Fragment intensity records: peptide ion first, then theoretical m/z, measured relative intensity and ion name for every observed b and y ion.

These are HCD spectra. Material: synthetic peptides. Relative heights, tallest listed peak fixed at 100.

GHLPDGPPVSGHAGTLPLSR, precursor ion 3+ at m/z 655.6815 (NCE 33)
175.119 4 y1
195.088 100 b2
308.172 54 b3
472.288 18 y4
476.272 3 y9++
548.299 2 y11++
577.273 3 b6
585.372 4 y5
646.359 5 y13++
686.420 4 y6
694.886 24 y14++
723.397 36 y15++
743.441 21 y7
780.910 7 y16++
814.478 19 y8
829.436 47 y17++
885.979 8 y18++
951.537 7 y9
1008.559 11 y10
1095.591 19 y11
1194.659 3 y12
1291.712 14 y13

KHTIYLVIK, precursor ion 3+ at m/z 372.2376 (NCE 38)
147.113 100 y1
184.108 1 b3++
260.197 76 y2
266.161 41 b2
322.182 2 b5++
359.265 26 y3
367.209 24 b3
472.349 16 y4
480.293 9 b4
635.413 4 y5
643.356 4 b5
756.440 2 b6

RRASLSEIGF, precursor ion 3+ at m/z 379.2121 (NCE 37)
157.108 4 b2++
166.086 100 y1
192.627 1 b3++
223.108 22 y2
236.143 9 b4++
292.685 6 b5++
336.201 25 b6++
400.722 57 b7++
457.264 3 b8++
471.279 1 b4
485.775 1 b9++
584.363 4 b5
671.395 4 b6
800.437 5 b7

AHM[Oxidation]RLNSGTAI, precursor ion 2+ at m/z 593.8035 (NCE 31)
132.102 14 y1
203.139 33 y2
209.103 48 b2
304.187 6 y3
356.139 3 b3
370.187 5 b6++
413.703 7 b7++
442.214 29 b8++
492.738 100 b9++
512.240 4 b4
528.256 78 b10++
558.285 21 y10++
625.324 5 b5
675.367 9 y7
739.367 10 b6
831.468 6 y8
883.420 11 b8
978.504 28 y9
984.468 13 b9
1055.505 12 b10

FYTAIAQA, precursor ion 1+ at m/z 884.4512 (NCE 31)
218.114 40 y2
289.151 32 y3
311.139 92 b2
412.187 100 b3
483.224 91 b4

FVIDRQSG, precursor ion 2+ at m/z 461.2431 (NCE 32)
163.071 1 y2
247.144 11 b2
447.231 13 y4
562.258 22 y5
675.342 100 y6
774.410 14 y7

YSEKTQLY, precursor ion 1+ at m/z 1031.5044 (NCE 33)
182.081 10 y1
251.103 20 b2
295.165 8 y2
380.145 26 b3
508.240 50 b4
609.288 100 b5
652.366 27 y5
737.346 73 b6
781.409 11 y6
850.430 68 b7
868.441 8 y7

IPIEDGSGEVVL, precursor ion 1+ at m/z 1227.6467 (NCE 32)
211.144 55 b2
231.170 3 y2
324.228 12 b3
453.271 32 b4
568.298 37 b5
625.319 13 b6
712.351 15 b7
769.373 17 b8
898.415 100 b9
904.426 2 y9
997.484 59 b10
1096.552 19 b11
1114.563 8 y11

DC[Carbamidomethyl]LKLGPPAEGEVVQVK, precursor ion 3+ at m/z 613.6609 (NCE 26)
147.113 7 y1
246.181 12 y2
276.065 45 b2
344.178 14 b6++
374.240 16 y3
389.149 20 b3
392.705 37 b7++
441.231 32 b8++
473.308 31 y4
476.750 23 b9++
528.290 19 y10++
541.271 12 b10++
569.782 4 b11++
572.377 30 y5
576.817 53 y11++
605.327 6 y12++
630.328 13 b5
634.303 13 b12++
661.869 6 y13++
687.349 42 b6
701.419 19 y6
725.917 44 y14++
733.371 5 b14++
758.441 100 y7
782.459 89 y15++
784.402 20 b7
887.483 48 y8
952.492 25 b9
958.520 28 y9
1055.573 32 y10

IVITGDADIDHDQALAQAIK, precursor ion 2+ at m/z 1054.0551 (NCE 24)
147.113 12 y1
213.160 31 b2
260.197 25 y2
326.244 15 b3
331.234 28 y3
427.292 11 b4
459.293 21 y4
530.330 41 y5
599.340 19 b6
643.414 18 y6
670.377 11 b7
714.451 13 y7
732.852 6 b14++
754.889 44 y14++
785.404 28 b8
789.394 10 b15++
840.913 21 y16++
842.509 16 y8
888.942 31 b17++
891.437 59 y17++
898.488 9 b9
924.460 56 b18++
947.979 100 y18++
957.536 13 y9
981.002 13 b19++
997.513 11 y19++
1013.515 7 b10
1094.595 27 y10
1150.574 11 b11
1209.622 56 y11
1265.601 17 b12
1322.706 32 y12
1393.659 12 b13
1437.733 22 y13
1464.697 10 b14
1508.770 19 y14
1577.781 18 b15
1623.797 7 y15
1648.818 18 b16
1680.819 21 y16
1776.876 15 b17
1781.866 22 y17
1847.913 7 b18

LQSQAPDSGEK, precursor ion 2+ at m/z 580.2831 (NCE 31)
147.113 4 y1
242.150 39 b2
329.182 6 b3
333.177 2 y3
420.209 13 y4
457.241 2 b4
523.741 2 y10++
528.278 4 b5
535.236 3 y5
632.289 41 y6
703.326 26 y7
831.384 8 y8
884.411 1 b9
918.416 100 y9
1046.475 2 y10